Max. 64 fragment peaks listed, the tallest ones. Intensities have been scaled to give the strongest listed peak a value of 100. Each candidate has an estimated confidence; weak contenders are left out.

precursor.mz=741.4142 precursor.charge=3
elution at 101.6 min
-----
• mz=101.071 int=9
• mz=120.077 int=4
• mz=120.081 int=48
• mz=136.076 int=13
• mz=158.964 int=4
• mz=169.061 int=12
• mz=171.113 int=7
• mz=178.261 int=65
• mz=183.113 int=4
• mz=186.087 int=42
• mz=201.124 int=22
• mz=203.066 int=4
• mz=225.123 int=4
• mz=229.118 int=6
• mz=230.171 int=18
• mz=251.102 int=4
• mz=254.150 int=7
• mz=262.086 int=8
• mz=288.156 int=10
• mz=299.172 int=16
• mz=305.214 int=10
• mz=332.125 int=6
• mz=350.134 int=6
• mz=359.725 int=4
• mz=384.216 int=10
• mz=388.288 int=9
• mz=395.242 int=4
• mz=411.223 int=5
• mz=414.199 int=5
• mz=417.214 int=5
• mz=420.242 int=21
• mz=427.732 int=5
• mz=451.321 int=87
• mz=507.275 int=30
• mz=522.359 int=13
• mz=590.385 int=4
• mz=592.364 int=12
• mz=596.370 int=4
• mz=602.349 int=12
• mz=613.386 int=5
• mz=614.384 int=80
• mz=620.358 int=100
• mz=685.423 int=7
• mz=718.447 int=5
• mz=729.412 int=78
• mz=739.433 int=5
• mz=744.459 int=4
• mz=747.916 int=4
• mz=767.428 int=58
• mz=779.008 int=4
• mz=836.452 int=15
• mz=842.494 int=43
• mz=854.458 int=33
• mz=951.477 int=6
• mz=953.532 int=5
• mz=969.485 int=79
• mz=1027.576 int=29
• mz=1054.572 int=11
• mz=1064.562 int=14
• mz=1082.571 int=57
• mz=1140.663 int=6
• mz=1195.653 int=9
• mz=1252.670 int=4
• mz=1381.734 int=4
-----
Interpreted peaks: y1 +K(+304.21) at 451.321, y2 +Y at 614.384, y3 +D at 729.412, y4 +L at 842.494, y6 +GQ at 1027.576, y7 +I at 1140.663, b1 +(+304.21)-D at 420.242, b2 +S at 507.275, b3 +I at 620.358, b4 +F at 767.428, b5 +S at 854.458, b6 +N(+0.98) at 969.485, b7 +L at 1082.571, b8 +I at 1195.653, b9 +G at 1252.670, y2-H2O at 596.370, y5-NH3 at 953.532, b3-H2O at 602.349, b5-H2O at 836.452, b6-H2O at 951.477, b7-H2O at 1064.562, a3 at 592.364, a4 at 739.433, a7 at 1054.572, IG internal at 171.113, SI-H2O internal at 183.113, GQ internal at 186.087, SI internal at 201.124, SN(+0.98) internal at 203.066, N(+0.98)L internal at 229.118, IGQ internal at 299.172, FSN(+0.98)-H2O internal at 332.125, FSN(+0.98) internal at 350.134, GQLD internal at 414.199, imm. Q at 101.071, imm. F at 120.081, imm. Y at 136.076, cleaved tag at 305.214
Shortlist:
1. (+304.21)-DSIFSN(+0.98)LIGQLDYK(+304.21) [near certain]
Monoisotopic mass: 2221.2127 Da; Error: +3.6 ppm; Intensity explained: 81%; Cleavages seen: 13 of 13; Species: Mus musculus; Order taken from the database: none

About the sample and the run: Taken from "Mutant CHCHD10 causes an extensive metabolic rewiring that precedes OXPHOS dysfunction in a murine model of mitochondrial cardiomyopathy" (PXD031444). The biological material was derived from Mus musculus. Sample conditions: material: heart. For digestion, trypsin was used. Spectra from Orbitrap Fusion Lumos, fragmentation method HCD.